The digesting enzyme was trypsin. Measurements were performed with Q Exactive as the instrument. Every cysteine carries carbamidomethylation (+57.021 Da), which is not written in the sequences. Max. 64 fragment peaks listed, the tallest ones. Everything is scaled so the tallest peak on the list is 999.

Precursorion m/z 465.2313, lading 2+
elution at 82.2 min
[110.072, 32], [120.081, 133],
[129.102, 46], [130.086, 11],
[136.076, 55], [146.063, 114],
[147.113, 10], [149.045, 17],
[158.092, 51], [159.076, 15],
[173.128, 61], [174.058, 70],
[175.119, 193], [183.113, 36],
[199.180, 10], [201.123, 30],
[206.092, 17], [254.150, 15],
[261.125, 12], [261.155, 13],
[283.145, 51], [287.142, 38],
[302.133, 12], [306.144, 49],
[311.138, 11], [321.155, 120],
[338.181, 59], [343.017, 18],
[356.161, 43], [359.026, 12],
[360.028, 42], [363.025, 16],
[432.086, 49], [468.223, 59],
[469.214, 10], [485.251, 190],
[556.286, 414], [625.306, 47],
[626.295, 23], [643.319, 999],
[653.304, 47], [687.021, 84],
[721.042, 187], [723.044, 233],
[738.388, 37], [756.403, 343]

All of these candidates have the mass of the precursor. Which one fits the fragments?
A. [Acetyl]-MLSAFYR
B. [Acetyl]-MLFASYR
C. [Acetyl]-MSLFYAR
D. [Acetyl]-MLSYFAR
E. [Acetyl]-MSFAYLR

A, sequence [Acetyl]-MLSAFYR.

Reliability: high, 95%
Fragment assignments:
imm. F: 120.081
imm. Y: 136.076
a1: 146.063
y1-NH3: 158.092
internal-SA: 159.076
internal-LS-CO: 173.128
b1: 174.058
y1: 175.119
internal-LS-H2O: 183.113
internal-LS: 201.123
internal-FY-CO: 283.145
b2: 287.142
internal-SAF: 306.144
internal-FY: 311.138
y2-NH3: 321.155
y2: 338.181
b3-H2O: 356.161
y3-NH3: 468.223
y3: 485.251
y4: 556.286
y5-H2O: 625.306
y5-NH3: 626.295
y5: 643.319
y6-H2O: 738.388
y6: 756.403